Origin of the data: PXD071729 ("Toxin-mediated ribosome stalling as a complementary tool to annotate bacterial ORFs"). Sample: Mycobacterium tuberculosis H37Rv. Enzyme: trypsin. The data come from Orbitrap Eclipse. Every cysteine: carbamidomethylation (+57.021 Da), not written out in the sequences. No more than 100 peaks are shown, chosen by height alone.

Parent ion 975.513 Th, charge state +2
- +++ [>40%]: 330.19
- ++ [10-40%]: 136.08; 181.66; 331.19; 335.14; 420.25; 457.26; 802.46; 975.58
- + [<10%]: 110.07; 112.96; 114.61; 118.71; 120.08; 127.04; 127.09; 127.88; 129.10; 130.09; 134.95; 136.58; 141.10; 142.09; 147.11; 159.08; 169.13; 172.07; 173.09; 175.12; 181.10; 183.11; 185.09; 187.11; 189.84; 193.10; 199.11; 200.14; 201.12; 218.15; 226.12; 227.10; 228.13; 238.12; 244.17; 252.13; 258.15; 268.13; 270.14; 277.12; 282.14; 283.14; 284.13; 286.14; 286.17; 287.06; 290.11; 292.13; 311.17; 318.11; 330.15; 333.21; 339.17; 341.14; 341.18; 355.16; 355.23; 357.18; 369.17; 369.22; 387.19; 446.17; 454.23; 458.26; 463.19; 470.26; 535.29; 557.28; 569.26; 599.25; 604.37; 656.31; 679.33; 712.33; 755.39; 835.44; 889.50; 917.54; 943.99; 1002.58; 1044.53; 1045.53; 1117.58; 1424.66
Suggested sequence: NGYQVTGLDISPTALTTAK
Chance of being right: 0.99
Modified residues: none; Formula: C85H140N22O30; Calculated mass: 1949.0106 Da; Intensity explained: 28%; Source protein: Transferase (Rv1377c, P71805); Position in protein: 66-84; Organism: Mycobacterium tuberculosis; Order not fixed by the main ion series: N1-G2, V5-D9, P12-T13, A14-L15
What each peak is: 147.11 is y1, 218.15 is y2, 420.25 is y4, 604.37 is y6, 802.46 is y8, 889.50 is y9, 1002.58 is y10, 172.07 is b2, 335.14 is b3, 463.19 is b4, 129.10 is y1-18, 130.09 is y1-17, 200.14 is y2-18, 201.12 is y2-17, 318.11 is b3-17, 446.17 is b4-17, 252.13 is int. PTA-18, 258.15 is int. VTG, 270.14 is int. PTA, 286.14 is int. GLD, 357.18 is int. SPTA, 136.08 is imm. Y